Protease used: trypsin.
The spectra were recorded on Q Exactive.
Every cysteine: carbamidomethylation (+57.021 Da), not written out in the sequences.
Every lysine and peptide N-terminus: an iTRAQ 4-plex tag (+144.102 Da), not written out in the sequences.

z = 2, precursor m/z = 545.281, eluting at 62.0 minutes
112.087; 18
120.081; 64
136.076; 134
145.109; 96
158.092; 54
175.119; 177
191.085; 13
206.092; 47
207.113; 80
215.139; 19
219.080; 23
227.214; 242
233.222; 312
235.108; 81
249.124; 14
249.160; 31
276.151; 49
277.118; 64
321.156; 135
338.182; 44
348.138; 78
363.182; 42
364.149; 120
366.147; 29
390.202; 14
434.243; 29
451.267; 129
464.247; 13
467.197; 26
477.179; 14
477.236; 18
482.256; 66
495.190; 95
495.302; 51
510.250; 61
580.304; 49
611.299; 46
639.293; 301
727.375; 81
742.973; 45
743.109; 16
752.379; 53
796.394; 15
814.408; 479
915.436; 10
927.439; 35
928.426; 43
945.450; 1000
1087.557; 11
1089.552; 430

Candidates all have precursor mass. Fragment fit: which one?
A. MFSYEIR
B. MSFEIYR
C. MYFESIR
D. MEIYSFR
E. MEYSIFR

Choice B, MSFEIYR. Matches (b and y ions) = 6 for A, 12 for B, 4 for C, 4 for D and 4 for E.

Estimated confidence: 0.99
Annotated peaks: 112.087 (Imm-R-NH3) | 120.081 (Imm-F) | 136.076 (Imm-Y) | 145.109 (cleaved tag) | 158.092 (y1-NH3+) | 175.119 (y1+) | 276.151 (b1+) | 321.156 (y2-NH3+) | 338.182 (y2+) | 363.182 (b2+) | 364.149 (int. SFE) | 390.202 (int. FEI) | 434.243 (y3-NH3+) | 451.267 (y3+) | 477.236 (int. SFEI) | 482.256 (a3+) | 510.250 (b3+) | 580.304 (y4+) | 611.299 (a4+) | 639.293 (b4+) | 727.375 (y5+) | 752.379 (b5+) | 796.394 (y6-H2O+) | 814.408 (y6+) | 915.436 (b6+) | 1089.552 (prec+)